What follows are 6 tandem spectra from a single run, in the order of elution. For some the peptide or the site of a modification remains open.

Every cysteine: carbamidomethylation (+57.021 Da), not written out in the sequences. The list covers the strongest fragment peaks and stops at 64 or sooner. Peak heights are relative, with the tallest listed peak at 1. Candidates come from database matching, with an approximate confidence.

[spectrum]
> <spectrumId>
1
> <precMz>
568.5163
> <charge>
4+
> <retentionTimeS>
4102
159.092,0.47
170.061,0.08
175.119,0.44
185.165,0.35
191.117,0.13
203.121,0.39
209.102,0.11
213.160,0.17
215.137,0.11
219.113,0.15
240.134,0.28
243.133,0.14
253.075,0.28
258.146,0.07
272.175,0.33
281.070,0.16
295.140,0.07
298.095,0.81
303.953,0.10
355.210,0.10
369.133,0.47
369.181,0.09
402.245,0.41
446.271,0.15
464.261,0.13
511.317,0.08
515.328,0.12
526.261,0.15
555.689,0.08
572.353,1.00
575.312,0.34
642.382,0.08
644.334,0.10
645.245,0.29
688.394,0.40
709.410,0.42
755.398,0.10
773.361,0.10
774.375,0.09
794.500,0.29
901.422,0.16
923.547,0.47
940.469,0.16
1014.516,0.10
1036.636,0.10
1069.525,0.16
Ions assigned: 572.353 y6, 298.095 b2, 159.092 imm(W), 369.133 b3, 175.119 y1, 709.410 y7, 402.245 y4, 645.245 b5, 240.134 internal EK-H2O, 940.469 y9, 1069.525 y10, 526.261 y10-H2O++, 219.113 internal AF, 243.133 internal IE, 191.117 internal AF-CO, 515.328 y5, 209.102 internal HA, 215.137 internal IE-CO, 355.210 y7++, 258.146 internal EK
Peptide matches: {"CHAFEKEWIECAHGIGGIR isolated at M+1": "99%"}

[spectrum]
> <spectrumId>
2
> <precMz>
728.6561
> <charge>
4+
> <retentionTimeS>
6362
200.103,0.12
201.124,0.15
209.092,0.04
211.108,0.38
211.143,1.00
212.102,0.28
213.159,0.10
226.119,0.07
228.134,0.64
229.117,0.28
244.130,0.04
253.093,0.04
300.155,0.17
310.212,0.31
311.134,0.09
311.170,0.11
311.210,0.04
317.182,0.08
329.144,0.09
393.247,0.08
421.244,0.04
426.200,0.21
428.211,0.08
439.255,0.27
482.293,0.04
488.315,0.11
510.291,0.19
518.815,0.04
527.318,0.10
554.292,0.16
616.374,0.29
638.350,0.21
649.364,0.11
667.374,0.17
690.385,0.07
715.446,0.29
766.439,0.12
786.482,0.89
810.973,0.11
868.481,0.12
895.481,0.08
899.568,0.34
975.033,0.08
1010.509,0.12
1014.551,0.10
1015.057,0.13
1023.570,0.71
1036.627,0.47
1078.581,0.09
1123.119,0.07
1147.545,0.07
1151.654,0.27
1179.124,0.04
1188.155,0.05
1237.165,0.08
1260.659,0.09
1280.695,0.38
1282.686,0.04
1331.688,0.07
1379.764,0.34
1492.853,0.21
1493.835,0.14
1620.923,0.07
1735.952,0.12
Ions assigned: 211.143 internal PL, 786.482 y7, 1023.570 y18++, 228.134 b2, 1036.627 y9, 211.108 b2-NH3, 1280.695 y11, 1379.764 y12, 899.568 y8, 310.212 internal PLV, 616.374 y5, 715.446 y6, 212.102 internal PN, 229.117 internal VE, 1151.654 y10, 439.255 internal PLVE, 1492.853 y13, 638.350 internal PLVEAQ, 426.200 internal EAQP, 510.291 internal PLVEA, 300.155 internal VEA, 667.374 internal PNVDKL, 554.292 internal PNVDK, 201.124 internal SL, 1015.057 y18-NH3++, 766.439 b14++, 868.481 y15++, 1735.952 y15, 200.103 internal AQ, 488.315 y4, 311.170 internal PNV, 649.364 b6-NH3, 810.973 y14++, 1014.551 y18-H2O++, 213.159 internal LV, 311.134 internal EAQ-H2O, 329.144 internal EAQ, 1078.581 y19-H2O++, 975.033 y17++, 1237.165 y22++, 428.211 internal VEAQ, 1123.119 y20++, 1620.923 y14, 690.385 y12++, 226.119 internal QP, 518.815 y9++, 421.244 b4-NH3, 1179.124 y21-NH3++, 253.093 internal DH, 244.130 internal DK
Peptide matches: {"VQPLVEAQPNVDKLVEDHLAVQSLIR isolated at M+1": "55%", "VQ(+0.98)PLVEAQPNVDKLVEDHLAVQSLIR": "40%"}
A deamidated peptide is hard to tell from a heavier isotope of the unmodified one.

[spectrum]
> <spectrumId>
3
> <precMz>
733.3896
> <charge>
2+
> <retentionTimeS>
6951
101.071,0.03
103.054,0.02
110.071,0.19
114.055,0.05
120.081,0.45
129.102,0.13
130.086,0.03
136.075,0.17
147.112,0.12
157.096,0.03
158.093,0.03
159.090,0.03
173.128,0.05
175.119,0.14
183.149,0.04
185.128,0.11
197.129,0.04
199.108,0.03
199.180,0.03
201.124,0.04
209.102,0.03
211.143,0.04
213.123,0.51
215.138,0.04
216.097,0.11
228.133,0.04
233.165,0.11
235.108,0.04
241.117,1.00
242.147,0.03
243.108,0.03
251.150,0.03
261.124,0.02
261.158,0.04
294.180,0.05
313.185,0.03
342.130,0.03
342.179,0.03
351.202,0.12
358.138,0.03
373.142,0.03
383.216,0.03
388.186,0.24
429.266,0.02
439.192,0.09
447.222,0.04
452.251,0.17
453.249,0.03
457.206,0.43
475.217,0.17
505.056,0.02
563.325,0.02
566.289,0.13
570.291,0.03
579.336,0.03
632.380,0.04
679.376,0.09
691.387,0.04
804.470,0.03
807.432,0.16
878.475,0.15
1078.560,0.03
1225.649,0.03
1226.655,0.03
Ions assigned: 241.117 b2, 213.123 a2, 120.081 imm(F), 457.206 b4-H2O, 388.186 b3, 452.251 y4, 475.217 b4, 807.432 y8, 878.475 y9, 566.289 y5, 129.102 y1-H2O, 147.112 y1, 351.202 y3, 185.128 internal LA, 216.097 internal NT, 679.376 y6, 294.180 y2, 173.128 internal SL-CO, 228.133 internal LN, 235.108 internal FS, 447.222 a4, 201.124 internal SL, 130.086 y1-NH3, 570.291 b5-H2O, 242.147 internal LAG, 313.185 internal LAGA, 1226.655 y12 iso1, 1225.649 y12
Peptide matches: {"(+26.02)-VDFSLAGALNTGFK": "90%"}

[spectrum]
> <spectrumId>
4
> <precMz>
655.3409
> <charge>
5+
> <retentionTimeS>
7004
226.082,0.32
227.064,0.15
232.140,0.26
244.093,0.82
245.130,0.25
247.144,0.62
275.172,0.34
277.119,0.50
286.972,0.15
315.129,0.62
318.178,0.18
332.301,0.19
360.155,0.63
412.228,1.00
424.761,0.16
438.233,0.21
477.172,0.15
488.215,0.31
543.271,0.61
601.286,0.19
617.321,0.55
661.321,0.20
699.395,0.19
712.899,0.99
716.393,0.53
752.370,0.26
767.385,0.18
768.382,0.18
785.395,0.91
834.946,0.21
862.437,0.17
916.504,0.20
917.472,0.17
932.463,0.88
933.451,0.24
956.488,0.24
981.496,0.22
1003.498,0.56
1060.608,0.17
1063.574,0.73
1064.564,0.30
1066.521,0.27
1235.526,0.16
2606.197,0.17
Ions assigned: 412.228 y4, 712.899 b12++, 785.395 y7, 932.463 y8, 360.155 internal PFD, 315.129 internal NEA, 543.271 y5, 1003.498 y9, 275.172 y3, 488.215 internal PFDQ, 956.488 b16++, 834.946 b14++, 768.382 y7-NH3, 767.385 y7-H2O, 1060.608 b9
Peptide matches: {"KIKVDEFVTHNLPFDQINEAFELMHAGK isolated at M+2": "85%", "KIKVDEFVTHNLPFDQIN(+0.98)EAFELMHAGK isolated at M+1": "5%"}
A deamidated peptide is hard to tell from a heavier isotope of the unmodified one.

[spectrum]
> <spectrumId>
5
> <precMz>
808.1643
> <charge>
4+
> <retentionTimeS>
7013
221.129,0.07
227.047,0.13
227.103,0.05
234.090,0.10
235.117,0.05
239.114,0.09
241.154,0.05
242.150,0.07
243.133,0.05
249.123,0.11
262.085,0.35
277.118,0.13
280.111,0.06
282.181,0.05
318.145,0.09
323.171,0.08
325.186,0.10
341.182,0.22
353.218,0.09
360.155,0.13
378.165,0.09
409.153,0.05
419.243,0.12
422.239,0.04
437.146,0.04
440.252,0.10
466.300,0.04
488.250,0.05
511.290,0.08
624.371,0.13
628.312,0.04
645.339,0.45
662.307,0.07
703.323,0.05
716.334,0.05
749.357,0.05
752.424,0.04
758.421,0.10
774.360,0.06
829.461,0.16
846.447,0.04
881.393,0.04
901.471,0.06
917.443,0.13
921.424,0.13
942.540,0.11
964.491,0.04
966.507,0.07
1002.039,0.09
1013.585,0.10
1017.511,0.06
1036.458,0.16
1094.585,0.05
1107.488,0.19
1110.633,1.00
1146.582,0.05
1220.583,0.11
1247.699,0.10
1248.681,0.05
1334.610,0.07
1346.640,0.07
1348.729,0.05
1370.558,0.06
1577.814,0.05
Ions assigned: 1110.633 y10, 645.339 y5, 262.085 b2, 341.182 internal PDK, 829.461 y7, 277.118 internal FE, 624.371 internal PDKVAI, 360.155 internal FPD, 419.243 y3, 942.540 y8, 249.123 internal TF, 758.421 y6, 1013.585 y9, 234.090 a2, 1247.699 y11, 440.252 internal PDKV, 378.165 internal FET, 353.218 internal PALA, 239.114 internal TH, 1002.039 y18++, 323.171 y5++, 511.290 internal PDKVA, 242.150 internal IQ, 966.507 y17++, 221.129 internal TF-CO, 901.471 y16-NH3++, 1348.729 y12, 243.133 internal EL, 488.250 internal FPDK, 282.181 internal PAL, 1577.814 y14, 409.153 b3, 235.117 internal HP, 227.103 internal PE, 628.312 y5-NH3, 466.300 internal PALAI, 437.146 internal CFE
Peptide matches: {"TCFETFPDKVAIQLNDTHPALAIPELMR isolated at M+2": "98%"}

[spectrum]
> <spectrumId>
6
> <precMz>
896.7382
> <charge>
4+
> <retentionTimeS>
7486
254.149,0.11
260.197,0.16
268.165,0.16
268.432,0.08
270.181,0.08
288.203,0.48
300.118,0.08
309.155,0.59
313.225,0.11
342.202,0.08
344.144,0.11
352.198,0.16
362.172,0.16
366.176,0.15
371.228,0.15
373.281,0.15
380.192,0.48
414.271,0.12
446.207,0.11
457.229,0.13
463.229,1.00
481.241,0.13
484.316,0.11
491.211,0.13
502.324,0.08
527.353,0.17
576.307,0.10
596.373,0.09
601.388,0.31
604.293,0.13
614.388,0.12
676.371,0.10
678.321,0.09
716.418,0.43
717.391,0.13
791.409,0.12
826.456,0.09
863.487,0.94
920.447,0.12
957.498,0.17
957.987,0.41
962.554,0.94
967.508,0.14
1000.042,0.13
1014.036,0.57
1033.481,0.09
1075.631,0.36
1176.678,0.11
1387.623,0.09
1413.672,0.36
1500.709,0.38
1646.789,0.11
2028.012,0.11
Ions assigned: 863.487 y7, 962.554 y8, 309.155 internal PPN, 1014.036 b20++, 380.192 internal PPNA, 716.418 y6, 1075.631 y9, 601.388 y5, 527.353 b5, 957.498 b19++, 268.165 internal PGI, 362.172 internal VFD, 260.197 y2, 373.281 y3, 457.229 internal DVEL, 481.241 internal PPNAT, 491.211 internal FDVE, 414.271 b4, 614.388 b6, 1646.789 b16, 313.225 b3, 1176.678 y10, 344.144 internal DVE, 484.316 y4-H2O, 676.371 b20+++, 826.456 b8, 596.373 b6-H2O, 300.118 internal SPD, 502.324 y4, 342.202 internal VEL
Peptide matches: {"AKLTISPDYAYGATGHPGIIPPNATLVFDVELLK isolated at M+2": "85%", "AKLTISPDYAYGATGHPGIIPPN(+0.98)ATLVFDVELLK isolated at M+1": "15%"}
A deamidated peptide is hard to tell from a heavier isotope of the unmodified one.

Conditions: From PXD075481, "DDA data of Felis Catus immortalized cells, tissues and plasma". Sample from Felis catus. Tissue homogenized in 8 M urea, reduced (TCEP), alkylated (iodoacetamide), trypsin digested, C18 cleaned; nanoLC DDA on Q Exactive HF, mostly 4 h gradients, three replicate runs per tissue. Conditions of this sample: material: brain tissue; health: healthy. The peptides result from digestion with trypsin. Fragmentation by HCD; spectra measured on Q Exactive HF.